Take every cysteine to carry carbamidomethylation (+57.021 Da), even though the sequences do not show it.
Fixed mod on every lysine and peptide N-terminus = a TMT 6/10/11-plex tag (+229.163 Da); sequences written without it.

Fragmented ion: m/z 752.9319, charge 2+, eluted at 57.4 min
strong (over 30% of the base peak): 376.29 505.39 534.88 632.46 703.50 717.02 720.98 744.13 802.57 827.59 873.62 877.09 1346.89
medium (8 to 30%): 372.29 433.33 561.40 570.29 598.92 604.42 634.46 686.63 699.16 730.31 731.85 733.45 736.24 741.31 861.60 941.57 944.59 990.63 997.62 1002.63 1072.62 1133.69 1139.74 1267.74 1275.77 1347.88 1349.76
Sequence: M(+15.99)ASPVAAQAGK, fairly high, 95%
Error: +0.5 ppm
Matched intensity: 29%
Cleavages seen: 5 of 10
Protein's organism: Homo sapiens
Measured neutral mass: 1503.849 Da
Stretches of unproven order: M1-P4, V5-A6, Q8-A9
Annotation: 376.29 = y1, 433.33 = y2, 632.46 = y4, 703.50 = y5, 873.62 = y7, 802.57 = b6, 1072.62 = b9, 604.42 = a4, 744.13 = precursor-H2O++

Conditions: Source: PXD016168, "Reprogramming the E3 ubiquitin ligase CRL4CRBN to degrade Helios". The sample analysed here came from Homo sapiens. Experimental condition: run type: fraction series; strain: Jurkat; material: cells; health: T-cell acute lymphoblastic leukemia cell line; time: 4 hours; tmt channels: vehicle (DMSO) x3, ALV1 1 µM, ALV2 1 µM; fraction: 20. Protease used: trypsin. The fragmentation method was CID, and the measurements were made on Orbitrap Fusion Lumos. Fragment masses are of low resolution, good to about 0.5 m/z.